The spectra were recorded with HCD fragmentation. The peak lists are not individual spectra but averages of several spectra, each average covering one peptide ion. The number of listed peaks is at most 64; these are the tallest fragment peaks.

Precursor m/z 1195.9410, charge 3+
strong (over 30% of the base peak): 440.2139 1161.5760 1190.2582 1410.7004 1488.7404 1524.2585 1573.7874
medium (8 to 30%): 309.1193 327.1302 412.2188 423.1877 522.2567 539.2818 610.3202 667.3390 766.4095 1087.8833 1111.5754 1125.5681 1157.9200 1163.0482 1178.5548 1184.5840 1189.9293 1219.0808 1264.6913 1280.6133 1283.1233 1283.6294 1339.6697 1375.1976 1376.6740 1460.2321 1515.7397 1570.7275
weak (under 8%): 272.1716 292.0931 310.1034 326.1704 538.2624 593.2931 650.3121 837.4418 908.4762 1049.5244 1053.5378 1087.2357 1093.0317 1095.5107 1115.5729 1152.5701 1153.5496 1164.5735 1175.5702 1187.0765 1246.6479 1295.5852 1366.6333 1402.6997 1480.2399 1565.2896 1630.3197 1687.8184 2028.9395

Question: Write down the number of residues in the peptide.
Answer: 33 residues.

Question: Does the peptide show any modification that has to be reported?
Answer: No, none.

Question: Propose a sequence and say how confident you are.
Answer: NPDIVAGVAALKDHRPYVVGFAAETNNVEEYAR (0.99)

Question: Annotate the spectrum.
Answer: 309.1193: b3-H2O, 310.1034: b3-NH3, 326.1704: int. PDI, 327.1302: b3, 412.2188: a4, 423.1877: b4-NH3, 440.2139: b4, 522.2567: b5-NH3, 538.2624: y4, 539.2818: b5, 593.2931: b6-NH3, 610.3202: b6, 650.3121: b7-NH3, 667.3390: b7, 766.4095: b8, 837.4418: b9, 908.4762: b10, 1087.2357: y30+++, 1093.0317: y19++, 1095.5107: y9, 1125.5681: y31+++, 1152.5701: y20-H2O++, 1157.9200: y32+++, 1161.5760: y20++, 1189.9293: p-H2O+++, 1190.2582: p-NH3+++, 1219.0808: y21++, 1246.6479: b13-H2O, 1264.6913: b13, 1283.1233: y22++, 1283.6294: y22++ 13C, 1295.5852: y11, 1339.6697: y23++, 1366.6333: y12, 1375.1976: y24++, 1410.7004: b27++, 1460.2321: b28++, 1480.2399: y27-NH3++, 1488.7404: y27++, 1515.7397: b29-H2O++, 1524.2585: y28++, 1565.2896: y29-NH3++, 1570.7275: y14, 1573.7874: y29++, 1630.3197: y30++, 1687.8184: y31++, 2028.9395: y18